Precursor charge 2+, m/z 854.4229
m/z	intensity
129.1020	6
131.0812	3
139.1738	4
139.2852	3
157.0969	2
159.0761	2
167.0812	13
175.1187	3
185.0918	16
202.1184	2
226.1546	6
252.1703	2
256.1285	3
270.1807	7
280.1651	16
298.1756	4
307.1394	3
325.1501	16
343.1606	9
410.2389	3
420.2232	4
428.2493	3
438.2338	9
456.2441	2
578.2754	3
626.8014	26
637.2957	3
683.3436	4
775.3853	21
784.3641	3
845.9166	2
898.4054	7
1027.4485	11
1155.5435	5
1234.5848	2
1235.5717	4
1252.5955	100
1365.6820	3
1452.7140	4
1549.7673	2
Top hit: SAPSIPKEN[+0.9840]FSC[+57.0215]LTR, probability 0.55
Precursor neutral mass: 1706.831 Da
Labelled peaks:
- y1, 175.1187
- y7, 898.4054
- y8, 1027.4485
- y9, 1155.5435
- y9++, 578.2754
- y10, 1252.5955
- y10++, 626.8014
- y11, 1365.6820
- y11++, 683.3436
- y12, 1452.7140
- y13, 1549.7673
- y13++, 775.3853
- b2, 159.0761
- b3, 256.1285
- b4, 343.1606
- b5, 456.2441
- y10-H2O, 1234.5848
- y10-NH3, 1235.5717
- b4-H2O, 325.1501
- b5-H2O, 438.2338
- a2, 131.0812
- a5, 428.2493
- PS-CO internal, 157.0969
- PS-H2O internal, 167.0812
- PS internal, 185.0918
- PK internal, 226.1546
- PSI-H2O internal, 280.1651
- PSI internal, 298.1756

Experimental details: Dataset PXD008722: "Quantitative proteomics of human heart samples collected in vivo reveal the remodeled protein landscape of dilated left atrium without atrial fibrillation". This sample is of Homo sapiens origin. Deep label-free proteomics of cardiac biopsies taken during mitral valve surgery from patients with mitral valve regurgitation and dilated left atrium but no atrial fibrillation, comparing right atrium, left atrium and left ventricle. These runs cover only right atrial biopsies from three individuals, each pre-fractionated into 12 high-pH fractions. Conditions of this sample: material: right atrium biopsy; clinical group: mitral valve regurgitation; fraction: 11. Digestion enzyme: trypsin. Note that the data were acquired on Q Exactive with HCD fragmentation.